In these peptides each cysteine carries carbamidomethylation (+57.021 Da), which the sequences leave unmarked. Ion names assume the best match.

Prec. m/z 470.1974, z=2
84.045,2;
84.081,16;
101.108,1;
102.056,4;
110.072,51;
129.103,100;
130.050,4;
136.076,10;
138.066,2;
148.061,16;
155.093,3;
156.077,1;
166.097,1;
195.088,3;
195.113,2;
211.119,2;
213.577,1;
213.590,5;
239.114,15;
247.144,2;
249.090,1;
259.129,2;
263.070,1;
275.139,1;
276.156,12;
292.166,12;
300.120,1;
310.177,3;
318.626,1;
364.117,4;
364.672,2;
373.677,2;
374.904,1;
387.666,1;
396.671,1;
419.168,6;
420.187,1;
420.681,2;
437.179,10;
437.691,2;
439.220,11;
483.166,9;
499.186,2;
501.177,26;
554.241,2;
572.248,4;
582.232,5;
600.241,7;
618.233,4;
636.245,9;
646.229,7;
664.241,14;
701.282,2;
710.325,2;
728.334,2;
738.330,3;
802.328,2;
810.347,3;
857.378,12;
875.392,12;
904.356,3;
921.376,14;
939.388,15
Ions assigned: 84.045 (immonium E-H2O); 84.081 (immonium K-NH3); 101.108 (immonium K); 102.056 (immonium E); 110.072 (immonium H); 130.050 (y1-H2O+); 136.076 (immonium Y); 148.061 (y1+); 211.119 (a2+); 239.114 (b2+); 259.129 (y2-NH3+); 276.156 (y2+); 364.117 (int(TM(+15.99)D)); 387.666 (b6-H2O++); 396.671 (b6++); 437.179 (b4-CH4SO+); 439.220 (y3+); 483.166 (b4-H2O+); 501.177 (b4+); 554.241 (y4+); 600.241 (b5-CH4SO+); 636.245 (a5+); 646.229 (b5-H2O+); 664.241 (b5+); 701.282 (y5+); 728.334 (b6-CH4SO+); 738.330 (y6-CH4SO+); 802.328 (y6+); 939.388 (prec+)
Rank 1: HTM(+15.99)DYKE (firm)
PTMs: oxidation on M3 | Theoretical neutral mass: 938.3804 Da | Precursor mass error: -0.1 ppm | Backbone bonds with an ion: 6 of 6 | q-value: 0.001 | Protein match: Serine/threonine-protein kinase Sgk3 (SGK3, Q96BR1) | Protein positions: 5-11 | Protein's organism: Homo sapiens | Cleavage: one end was not made by the enzyme | Order taken from the database: none

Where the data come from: The biological material was derived from Homo sapiens. Conditions of this sample: strain: Sf9 insect cells (expression host); material: purified recombinant Sgk3 protein; extract: GluC digest. The protease used was Glu-C. Analysis was carried out on Q Exactive. Charge deconvolution was applied to those fragments whose charge was readable.